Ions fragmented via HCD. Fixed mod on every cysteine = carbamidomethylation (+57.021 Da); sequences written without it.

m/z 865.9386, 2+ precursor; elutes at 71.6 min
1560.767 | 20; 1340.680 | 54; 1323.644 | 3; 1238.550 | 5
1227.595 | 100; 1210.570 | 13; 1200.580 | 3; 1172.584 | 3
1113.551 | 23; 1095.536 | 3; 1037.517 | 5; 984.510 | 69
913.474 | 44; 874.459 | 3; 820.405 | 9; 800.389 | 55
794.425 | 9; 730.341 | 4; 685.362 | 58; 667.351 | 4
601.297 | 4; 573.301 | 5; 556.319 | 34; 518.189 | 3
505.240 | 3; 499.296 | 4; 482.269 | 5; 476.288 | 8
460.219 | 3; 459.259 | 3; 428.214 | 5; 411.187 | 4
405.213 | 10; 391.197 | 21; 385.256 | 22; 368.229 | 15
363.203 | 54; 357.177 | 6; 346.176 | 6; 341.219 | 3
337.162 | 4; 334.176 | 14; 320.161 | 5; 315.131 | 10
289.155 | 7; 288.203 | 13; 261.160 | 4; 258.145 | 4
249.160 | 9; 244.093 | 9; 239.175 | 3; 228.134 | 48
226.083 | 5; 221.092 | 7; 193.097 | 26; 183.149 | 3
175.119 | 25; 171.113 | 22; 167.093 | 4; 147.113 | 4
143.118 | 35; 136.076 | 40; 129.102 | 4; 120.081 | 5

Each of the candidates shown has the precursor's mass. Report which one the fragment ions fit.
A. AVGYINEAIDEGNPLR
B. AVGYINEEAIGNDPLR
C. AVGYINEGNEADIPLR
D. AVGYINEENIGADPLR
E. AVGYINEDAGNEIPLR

The answer is AVGYINEAIDEGNPLR, option A.

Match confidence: secure, 99%
Annotation:
Y immonium	136.08
a2	143.12
b2	171.11
y1	175.12
int(GY-28)	193.10
int(GY)	221.09
int(NE-18)	226.08
b3	228.13
int(NE)	244.09
y2	288.20
int(NEA)	315.13
int(VGY)	320.16
int(GYI)	334.18
int(INE)	357.18
a4	363.20
y3-17	368.23
y3	385.26
b4	391.20
int(INEA)	428.21
y4-17	482.27
y4	499.30
y5	556.32
b6-17	601.30
y6-18	667.35
y6	685.36
b7-17	730.34
y7	800.39
y8	913.47
y9	984.51
y10-18	1095.54
y10	1113.55
y11-17	1210.57
y11	1227.60
y12-17	1323.64
y12	1340.68
y14	1560.77